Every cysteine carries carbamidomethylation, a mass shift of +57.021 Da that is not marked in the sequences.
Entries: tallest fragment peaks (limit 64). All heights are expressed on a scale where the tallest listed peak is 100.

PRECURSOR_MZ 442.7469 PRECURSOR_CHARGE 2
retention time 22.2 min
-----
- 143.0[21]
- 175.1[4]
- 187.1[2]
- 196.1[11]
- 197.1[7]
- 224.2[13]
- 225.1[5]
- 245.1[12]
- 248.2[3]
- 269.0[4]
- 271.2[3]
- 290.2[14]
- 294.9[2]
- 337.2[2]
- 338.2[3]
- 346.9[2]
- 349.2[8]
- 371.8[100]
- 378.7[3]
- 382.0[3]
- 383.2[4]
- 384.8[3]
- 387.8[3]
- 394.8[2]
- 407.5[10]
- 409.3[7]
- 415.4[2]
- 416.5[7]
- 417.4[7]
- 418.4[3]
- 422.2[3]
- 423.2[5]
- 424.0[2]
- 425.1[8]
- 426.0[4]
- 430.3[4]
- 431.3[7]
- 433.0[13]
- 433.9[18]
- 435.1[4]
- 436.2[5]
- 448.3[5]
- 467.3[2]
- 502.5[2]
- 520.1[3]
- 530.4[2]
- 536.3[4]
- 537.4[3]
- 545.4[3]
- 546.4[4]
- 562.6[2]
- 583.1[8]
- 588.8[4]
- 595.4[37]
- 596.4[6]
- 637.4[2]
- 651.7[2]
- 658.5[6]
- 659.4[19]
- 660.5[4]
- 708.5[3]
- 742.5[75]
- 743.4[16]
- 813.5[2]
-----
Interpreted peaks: 248.2 (y2+) | 349.2 (y3+) | 448.3 (y4+) | 595.4 (y5+) | 742.5 (y6+) | 371.8 (y6++) | 813.5 (y7+) | 407.5 (y7++) | 143.0 (b2+) | 290.2 (b3+) | 536.3 (b5+) | 637.4 (b6+) | 430.3 (y4-H2O+) | 433.9 (precursor-H2O++) | 596.4 (y5+ M+1) | 743.4 (y6+ M+1)
Leading candidate: AAFFVTTK
Confidence: 99%
Precursor mass error: -1.3 ppm
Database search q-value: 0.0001
Protein: Potassium voltage-gated channel, putative (Tb10.61.0090, Q387P8)
Position in protein: 186-193
Taxon: Trypanosoma brucei
Measured neutral mass: 883.479 Da
Order taken from the database: T7-K8

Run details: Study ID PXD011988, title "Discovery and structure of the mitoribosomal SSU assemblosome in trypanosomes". Biological source: Trypanosoma brucei brucei TREU927. Protease: trypsin. Instrument used: LTQ Orbitrap Elite. Fragment masses are of low resolution, good to about 0.5 m/z.